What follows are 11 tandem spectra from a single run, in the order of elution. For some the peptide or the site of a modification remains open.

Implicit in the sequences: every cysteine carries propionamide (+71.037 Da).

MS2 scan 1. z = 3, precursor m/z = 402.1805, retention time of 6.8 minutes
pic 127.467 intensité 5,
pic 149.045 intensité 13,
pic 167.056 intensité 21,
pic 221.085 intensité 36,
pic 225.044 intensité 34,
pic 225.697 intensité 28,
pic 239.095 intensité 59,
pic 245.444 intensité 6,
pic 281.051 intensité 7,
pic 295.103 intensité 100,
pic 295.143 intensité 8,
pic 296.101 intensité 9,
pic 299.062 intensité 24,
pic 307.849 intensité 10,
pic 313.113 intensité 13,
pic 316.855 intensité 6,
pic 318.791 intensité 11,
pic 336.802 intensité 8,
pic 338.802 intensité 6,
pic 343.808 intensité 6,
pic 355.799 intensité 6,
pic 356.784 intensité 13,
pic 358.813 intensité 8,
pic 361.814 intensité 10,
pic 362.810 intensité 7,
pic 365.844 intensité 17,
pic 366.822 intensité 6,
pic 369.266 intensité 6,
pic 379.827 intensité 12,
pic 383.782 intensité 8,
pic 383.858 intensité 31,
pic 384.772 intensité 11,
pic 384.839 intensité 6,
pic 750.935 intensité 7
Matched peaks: none made
Putative peptide: not identified

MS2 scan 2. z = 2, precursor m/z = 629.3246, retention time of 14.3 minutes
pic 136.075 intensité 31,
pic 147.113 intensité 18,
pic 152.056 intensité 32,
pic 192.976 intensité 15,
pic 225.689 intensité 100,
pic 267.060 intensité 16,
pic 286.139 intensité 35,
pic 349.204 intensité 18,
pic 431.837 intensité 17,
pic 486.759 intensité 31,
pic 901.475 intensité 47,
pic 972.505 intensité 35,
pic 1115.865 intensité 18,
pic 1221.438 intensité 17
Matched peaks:
147.113 → y1
286.139 → b3
349.204 → y3
486.759 → y10^2
901.475 → y9
972.505 → y10
Putative peptide: DGLAGASSHITTK (90%)

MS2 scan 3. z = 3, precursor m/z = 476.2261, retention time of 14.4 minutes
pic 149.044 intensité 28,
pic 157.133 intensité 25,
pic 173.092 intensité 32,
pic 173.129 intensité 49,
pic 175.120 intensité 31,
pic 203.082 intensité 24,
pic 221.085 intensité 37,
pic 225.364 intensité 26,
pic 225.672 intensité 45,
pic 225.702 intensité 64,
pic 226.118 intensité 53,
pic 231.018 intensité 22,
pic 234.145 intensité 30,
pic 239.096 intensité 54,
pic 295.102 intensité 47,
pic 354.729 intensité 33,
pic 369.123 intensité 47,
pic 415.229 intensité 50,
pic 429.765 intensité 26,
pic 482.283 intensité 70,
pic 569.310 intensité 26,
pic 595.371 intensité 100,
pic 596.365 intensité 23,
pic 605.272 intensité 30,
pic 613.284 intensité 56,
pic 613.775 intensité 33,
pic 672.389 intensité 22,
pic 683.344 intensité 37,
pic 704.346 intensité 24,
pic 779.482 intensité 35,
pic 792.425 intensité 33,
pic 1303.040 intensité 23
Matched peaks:
173.129 → a2
234.145 → y2
569.310 → b5
605.272 → y10-NH3^2
613.284 → y5
613.775 → y10^2
683.344 → b6
Putative peptide: SIRPDNMSEYSK (90%)

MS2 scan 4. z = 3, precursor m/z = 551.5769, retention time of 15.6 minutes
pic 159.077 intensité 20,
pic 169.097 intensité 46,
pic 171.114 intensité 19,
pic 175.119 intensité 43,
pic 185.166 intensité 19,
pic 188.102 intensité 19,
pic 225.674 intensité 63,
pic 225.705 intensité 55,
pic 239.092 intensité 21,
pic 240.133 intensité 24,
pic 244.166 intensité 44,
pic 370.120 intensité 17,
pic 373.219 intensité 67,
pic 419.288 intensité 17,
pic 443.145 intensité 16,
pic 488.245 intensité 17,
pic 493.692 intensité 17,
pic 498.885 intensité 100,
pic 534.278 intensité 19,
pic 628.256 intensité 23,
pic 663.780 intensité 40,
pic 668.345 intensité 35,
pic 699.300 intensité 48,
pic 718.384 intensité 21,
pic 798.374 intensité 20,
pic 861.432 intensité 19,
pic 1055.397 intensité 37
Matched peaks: none made
Putative peptide: no confident match

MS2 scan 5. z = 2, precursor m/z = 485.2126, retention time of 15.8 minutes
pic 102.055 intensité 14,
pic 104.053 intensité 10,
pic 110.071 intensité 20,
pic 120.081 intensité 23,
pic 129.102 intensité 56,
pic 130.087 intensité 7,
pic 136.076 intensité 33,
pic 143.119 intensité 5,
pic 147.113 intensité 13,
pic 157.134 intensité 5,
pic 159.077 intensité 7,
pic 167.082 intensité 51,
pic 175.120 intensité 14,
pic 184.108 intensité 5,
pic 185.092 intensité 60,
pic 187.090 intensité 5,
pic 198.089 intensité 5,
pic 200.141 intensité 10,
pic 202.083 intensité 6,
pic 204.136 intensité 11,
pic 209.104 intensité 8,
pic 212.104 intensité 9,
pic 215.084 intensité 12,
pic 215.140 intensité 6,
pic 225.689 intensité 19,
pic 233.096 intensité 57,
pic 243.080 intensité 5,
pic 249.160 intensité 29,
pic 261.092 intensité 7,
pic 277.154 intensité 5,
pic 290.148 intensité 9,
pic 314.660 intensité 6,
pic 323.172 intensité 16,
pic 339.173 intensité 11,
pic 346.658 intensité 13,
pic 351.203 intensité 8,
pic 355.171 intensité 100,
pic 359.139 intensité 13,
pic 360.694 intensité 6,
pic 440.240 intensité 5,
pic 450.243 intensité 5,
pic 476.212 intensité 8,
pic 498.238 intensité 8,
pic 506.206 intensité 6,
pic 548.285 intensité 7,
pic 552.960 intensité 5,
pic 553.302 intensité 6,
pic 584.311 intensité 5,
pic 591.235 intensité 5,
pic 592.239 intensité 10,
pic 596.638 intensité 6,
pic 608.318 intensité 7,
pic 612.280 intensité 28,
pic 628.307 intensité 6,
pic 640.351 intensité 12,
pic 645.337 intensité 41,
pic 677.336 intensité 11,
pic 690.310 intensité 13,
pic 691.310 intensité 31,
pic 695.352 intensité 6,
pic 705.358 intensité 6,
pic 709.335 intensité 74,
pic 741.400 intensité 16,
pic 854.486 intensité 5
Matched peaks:
102.055 → a1
104.053 → M immonium
120.081 → F immonium
129.102 → y1-H2O
130.087 → y1-NH3
147.113 → y1
204.136 → y2
233.096 → a2
243.080 → b2-H2O
261.092 → b2
323.172 → y6-CH4SO^2
346.658 → y6-NH3^2
351.203 → y3
355.171 → y6^2
359.139 → internal PNM[+15.9949]
476.212 → precursor-H2O^2
498.238 → y4
506.206 → internal PNM[+15.9949]F
548.285 → y5-CH4SO
612.280 → y5
645.337 → y6-CH4SO
709.335 → y6
Putative peptide: EMPNM[+15.9949]FGK (99%)
Another precursor seems to contribute: AKIESALTSLHQR, 3+, precursor 485.28. Ions: y1 175.120, b2 200.141, y3 440.240, y5 640.351, y6 741.400, y7 854.486

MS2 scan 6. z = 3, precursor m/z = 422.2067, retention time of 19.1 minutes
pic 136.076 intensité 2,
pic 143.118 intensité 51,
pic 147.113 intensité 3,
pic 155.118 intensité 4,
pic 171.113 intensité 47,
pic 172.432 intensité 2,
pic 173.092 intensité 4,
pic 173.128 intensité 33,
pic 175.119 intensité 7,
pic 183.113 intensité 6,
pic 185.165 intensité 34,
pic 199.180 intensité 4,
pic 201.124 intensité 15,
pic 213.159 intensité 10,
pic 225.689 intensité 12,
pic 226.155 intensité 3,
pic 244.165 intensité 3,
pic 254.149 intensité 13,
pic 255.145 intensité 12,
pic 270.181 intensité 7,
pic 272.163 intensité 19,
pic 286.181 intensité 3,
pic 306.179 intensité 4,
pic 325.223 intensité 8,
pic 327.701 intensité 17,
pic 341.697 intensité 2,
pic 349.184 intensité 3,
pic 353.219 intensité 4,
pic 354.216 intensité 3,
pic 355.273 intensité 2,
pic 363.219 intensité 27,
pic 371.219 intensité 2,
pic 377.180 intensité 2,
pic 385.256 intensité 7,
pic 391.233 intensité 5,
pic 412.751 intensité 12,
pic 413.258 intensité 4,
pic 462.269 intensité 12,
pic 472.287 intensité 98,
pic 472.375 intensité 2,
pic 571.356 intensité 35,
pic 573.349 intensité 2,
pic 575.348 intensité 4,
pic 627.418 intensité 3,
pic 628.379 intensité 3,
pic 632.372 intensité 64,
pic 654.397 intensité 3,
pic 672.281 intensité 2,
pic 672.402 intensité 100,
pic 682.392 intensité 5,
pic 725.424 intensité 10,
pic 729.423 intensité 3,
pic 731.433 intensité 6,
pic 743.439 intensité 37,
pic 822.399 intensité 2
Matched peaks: none made
Putative peptide: no confident match
Some peaks fit a peptide that may have been co-isolated: VATVSLPR, 2+, precursor 421.76. Ions: b2 171.113, y1 175.119, y3 385.256, y4 472.287, y5 571.356, y6 672.402, y7 743.439

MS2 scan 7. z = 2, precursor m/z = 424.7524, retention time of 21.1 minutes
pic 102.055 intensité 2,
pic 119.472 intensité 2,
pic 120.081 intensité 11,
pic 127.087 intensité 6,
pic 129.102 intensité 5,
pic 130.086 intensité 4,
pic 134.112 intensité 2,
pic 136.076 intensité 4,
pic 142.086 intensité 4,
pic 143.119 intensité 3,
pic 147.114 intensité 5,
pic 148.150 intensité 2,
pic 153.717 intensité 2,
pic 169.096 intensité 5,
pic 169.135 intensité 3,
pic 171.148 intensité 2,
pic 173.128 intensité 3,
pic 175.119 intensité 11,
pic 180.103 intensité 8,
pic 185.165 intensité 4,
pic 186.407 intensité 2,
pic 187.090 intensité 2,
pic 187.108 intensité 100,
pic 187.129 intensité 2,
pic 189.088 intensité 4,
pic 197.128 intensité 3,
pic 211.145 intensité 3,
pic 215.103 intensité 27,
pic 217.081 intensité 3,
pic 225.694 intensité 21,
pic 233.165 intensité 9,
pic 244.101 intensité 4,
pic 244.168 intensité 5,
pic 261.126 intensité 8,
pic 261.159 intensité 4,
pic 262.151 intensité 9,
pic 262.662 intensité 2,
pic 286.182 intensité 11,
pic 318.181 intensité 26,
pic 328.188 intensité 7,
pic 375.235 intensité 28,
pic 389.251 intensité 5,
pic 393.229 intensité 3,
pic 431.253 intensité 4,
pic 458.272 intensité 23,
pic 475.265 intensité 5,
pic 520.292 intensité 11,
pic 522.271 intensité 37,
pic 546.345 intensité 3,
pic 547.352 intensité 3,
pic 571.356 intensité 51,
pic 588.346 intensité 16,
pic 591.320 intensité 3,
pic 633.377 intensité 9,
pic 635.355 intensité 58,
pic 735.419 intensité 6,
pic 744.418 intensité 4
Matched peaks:
120.081 → F immonium
129.102 → y1-H2O
130.086 → y1-NH3
147.114 → y1
187.108 → y2-NH3
233.165 → a2
261.159 → b2
318.181 → b3
588.346 → b6
735.419 → y8
Putative peptide: LFGAKAGGK (40%); else LFLNSVR (20%); else something unlisted (40%)
Different peptides fit this precursor.
Another precursor seems to contribute: DVLM[+15.9949]ISR, 2+, precursor 425.23. Ions: y1 175.119, b2 215.103, y2 262.151, b3 328.188, y3 375.235, y4 522.271, y5 635.355

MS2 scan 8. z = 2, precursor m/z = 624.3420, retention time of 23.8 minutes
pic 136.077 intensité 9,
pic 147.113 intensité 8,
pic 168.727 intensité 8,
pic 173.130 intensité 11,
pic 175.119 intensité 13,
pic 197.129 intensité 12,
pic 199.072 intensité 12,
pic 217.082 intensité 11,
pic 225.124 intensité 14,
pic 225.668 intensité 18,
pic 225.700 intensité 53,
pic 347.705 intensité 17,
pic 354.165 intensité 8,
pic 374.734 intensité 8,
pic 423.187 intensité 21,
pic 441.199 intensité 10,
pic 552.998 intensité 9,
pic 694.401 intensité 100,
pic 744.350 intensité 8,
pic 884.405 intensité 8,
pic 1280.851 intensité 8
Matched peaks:
175.119 → y1
197.129 → a2
199.072 → internal ES-H2O
217.082 → internal ES
225.124 → b2
347.705 → y6^2
354.165 → b3
423.187 → b4-H2O
441.199 → b4
694.401 → y6
Putative peptide: [-17.0265]-QLESLPATHIR (85%); else something unlisted (15%)

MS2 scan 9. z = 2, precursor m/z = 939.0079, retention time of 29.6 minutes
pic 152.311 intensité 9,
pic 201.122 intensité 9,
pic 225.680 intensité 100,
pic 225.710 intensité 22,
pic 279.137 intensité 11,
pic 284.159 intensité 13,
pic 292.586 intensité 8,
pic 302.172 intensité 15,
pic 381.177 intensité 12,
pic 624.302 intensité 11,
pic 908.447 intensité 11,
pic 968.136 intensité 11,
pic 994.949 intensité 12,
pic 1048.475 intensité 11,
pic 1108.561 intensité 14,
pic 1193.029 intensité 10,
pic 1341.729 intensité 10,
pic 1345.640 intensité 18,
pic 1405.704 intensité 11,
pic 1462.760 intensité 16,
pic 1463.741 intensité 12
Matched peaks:
201.122 → b2
284.159 → b3-H2O
302.172 → b3
381.177 → y3
624.302 → y6
908.447 → y9
1108.561 → y11
1341.729 → y14-CH4SO
1462.760 → y15
Putative peptide: SLTLGPSLSLGNISGVSM[+15.9949]K (90%)

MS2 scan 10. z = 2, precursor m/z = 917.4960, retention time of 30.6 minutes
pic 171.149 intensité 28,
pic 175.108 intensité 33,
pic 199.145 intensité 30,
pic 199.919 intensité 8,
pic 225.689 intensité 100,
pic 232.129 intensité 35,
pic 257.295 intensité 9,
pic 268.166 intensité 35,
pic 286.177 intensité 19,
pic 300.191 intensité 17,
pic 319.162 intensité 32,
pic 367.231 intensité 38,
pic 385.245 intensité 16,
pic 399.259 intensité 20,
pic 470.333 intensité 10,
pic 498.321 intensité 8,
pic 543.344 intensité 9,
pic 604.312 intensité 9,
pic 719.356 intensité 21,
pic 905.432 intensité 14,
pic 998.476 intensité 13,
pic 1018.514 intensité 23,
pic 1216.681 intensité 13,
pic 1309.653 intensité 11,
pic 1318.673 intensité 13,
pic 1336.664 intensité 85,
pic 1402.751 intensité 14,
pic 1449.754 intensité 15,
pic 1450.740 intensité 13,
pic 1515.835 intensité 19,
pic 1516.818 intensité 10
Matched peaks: none made
Putative peptide: not identified

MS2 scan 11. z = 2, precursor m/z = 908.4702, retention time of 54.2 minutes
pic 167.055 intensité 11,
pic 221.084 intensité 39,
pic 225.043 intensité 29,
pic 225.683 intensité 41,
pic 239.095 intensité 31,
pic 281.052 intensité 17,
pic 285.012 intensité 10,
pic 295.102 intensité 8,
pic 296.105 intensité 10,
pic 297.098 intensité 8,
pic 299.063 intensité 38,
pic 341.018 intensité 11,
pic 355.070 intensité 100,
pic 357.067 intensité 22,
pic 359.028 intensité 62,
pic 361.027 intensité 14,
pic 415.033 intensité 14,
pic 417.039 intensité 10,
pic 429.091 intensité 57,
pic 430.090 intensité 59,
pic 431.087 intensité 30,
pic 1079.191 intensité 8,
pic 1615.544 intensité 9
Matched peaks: none made
Putative peptide: unidentified

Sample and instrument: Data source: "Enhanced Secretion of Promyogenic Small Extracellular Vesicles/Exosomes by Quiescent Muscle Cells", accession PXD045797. Organism: Mus musculus. Exosome pellets from ultracentrifugation, lysed, 50 µg run on SDS-PAGE, lanes cut into 10 slices, reduced, alkylated, in-gel trypsin digest, C18 tip desalting; nanoLC on PepMap C18 25 cm column, 60 min gradient, Orbitrap Exploris 240. Protein cleavage by trypsin. Which instrument and fragmentation? Orbitrap Exploris 240 and HCD.